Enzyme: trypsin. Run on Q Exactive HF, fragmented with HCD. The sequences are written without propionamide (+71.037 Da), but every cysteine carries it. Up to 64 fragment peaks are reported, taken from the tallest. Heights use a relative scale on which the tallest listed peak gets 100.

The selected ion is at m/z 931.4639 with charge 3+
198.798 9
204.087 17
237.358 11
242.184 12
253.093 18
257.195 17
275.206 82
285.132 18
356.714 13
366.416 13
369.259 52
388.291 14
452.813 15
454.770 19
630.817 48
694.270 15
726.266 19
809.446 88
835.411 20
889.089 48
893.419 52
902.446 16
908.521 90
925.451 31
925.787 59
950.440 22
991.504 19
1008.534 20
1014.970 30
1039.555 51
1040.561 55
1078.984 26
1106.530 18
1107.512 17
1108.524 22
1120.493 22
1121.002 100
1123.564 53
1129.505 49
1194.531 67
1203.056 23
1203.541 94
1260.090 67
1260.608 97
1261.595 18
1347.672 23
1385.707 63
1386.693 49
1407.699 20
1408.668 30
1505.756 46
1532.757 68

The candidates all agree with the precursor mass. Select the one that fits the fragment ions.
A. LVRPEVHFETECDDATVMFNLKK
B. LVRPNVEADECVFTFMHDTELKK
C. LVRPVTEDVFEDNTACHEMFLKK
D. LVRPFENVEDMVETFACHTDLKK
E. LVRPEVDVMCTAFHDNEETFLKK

Pick E, LVRPEVDVMCTAFHDNEETFLKK. Matched b and y ion counts: 4 for A, 6 for B, 6 for C, 4 for D and 18 for E.

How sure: high
Annotation:
- 242.18: internal-LK
- 253.09: internal-HD
- 257.20: y2-18
- 275.21: y2
- 285.13: internal-FH
- 369.26: b3
- 388.29: y3
- 454.77: b8^2
- 630.82: y10^2
- 809.45: b7
- 835.41: b14^2
- 908.52: b8
- 925.45: p-18^3
- 925.79: p-17^3
- 991.50: y8-17
- 1008.53: y8
- 1039.56: b9
- 1040.56: b9 13C
- 1078.98: b18^2
- 1106.53: y9-17
- 1120.49: b19-18^2
- 1121.00: b19-17^2
- 1123.56: y9
- 1129.51: b19^2
- 1194.53: b20-17^2
- 1203.06: b20^2
- 1203.54: y20-18^2
- 1260.61: y10
- 1385.71: b12
- 1407.70: y11
- 1532.76: b13